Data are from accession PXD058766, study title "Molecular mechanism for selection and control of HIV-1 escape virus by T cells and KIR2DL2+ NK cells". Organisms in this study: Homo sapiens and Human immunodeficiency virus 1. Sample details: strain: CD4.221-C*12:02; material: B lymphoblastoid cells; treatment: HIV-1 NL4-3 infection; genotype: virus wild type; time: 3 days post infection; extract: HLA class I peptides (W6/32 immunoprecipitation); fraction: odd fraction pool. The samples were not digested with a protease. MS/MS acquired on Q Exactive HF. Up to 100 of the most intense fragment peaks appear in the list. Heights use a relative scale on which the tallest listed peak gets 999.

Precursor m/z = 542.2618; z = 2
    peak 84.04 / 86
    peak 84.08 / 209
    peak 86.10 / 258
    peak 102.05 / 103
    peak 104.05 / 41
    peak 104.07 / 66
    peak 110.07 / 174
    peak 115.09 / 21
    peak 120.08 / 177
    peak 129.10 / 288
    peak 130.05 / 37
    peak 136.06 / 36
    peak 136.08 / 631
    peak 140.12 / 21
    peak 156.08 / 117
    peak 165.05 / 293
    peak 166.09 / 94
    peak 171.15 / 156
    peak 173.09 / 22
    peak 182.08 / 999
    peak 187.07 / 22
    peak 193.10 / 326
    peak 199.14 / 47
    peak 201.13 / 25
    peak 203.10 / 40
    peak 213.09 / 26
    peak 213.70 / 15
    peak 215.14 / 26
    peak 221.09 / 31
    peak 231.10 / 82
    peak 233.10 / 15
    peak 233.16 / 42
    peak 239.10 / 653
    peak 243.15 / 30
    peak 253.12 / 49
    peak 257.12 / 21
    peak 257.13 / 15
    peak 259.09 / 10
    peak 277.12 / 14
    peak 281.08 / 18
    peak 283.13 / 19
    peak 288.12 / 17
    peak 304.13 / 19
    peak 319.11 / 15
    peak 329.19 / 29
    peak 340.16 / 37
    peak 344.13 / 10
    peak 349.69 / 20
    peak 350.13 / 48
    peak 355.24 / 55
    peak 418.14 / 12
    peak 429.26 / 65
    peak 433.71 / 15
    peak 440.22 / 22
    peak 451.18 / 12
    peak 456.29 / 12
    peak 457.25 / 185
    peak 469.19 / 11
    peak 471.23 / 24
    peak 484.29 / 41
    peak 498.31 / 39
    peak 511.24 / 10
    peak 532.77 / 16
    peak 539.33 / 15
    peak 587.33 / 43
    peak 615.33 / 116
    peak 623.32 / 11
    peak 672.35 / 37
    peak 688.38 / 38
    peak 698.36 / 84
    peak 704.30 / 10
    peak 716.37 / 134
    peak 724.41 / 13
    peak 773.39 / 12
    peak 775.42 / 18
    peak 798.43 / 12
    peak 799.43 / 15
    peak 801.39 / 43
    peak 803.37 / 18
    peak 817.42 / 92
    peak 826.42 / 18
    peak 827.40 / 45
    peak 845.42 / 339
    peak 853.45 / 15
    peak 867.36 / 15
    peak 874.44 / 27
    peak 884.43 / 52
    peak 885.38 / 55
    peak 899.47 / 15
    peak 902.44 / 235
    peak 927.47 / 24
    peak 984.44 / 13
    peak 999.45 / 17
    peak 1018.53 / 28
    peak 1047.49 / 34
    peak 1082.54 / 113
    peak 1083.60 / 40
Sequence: VVREMTEGY (almost certain, 99%)
Mass error: +2.2 ppm; Explained intensity: 56%; Bonds covered: 8 of 8; Species: Homo sapiens; Precursor neutral mass: 1082.509 Da; Order not fixed by the main ion series: none
Fragment matches: 182.08 -> y_1 | 239.10 -> y_2 | 469.19 -> y_4 | 885.38 -> y_7 | 984.44 -> y_8 | 199.14 -> b_2 | 355.24 -> b_3 | 484.29 -> b_4 | 615.33 -> b_5 | 716.37 -> b_6 | 845.42 -> b_7 | 902.44 -> b_8 | 221.09 -> y_2-H2O | 350.13 -> y_3-H2O | 451.18 -> y_4-H2O | 867.36 -> y_7-H2O | 698.36 -> b_6-H2O | 349.69 -> b_6-H2O(2+) | 827.40 -> b_7-H2O | 884.43 -> b_8-H2O | 171.15 -> a_2 | 456.29 -> a_4 | 587.33 -> a_5 | 688.38 -> a_6 | 817.42 -> a_7 | 874.44 -> a_8 | 187.07 -> EG internal | 203.10 -> TE-CO internal | 213.09 -> TE-H2O internal | 231.10 -> TE internal | 233.10 -> MT internal | 288.12 -> TEG internal | 84.04 -> immonium E-H2O | 102.05 -> immonium E | 104.05 -> immonium M | 136.08 -> immonium Y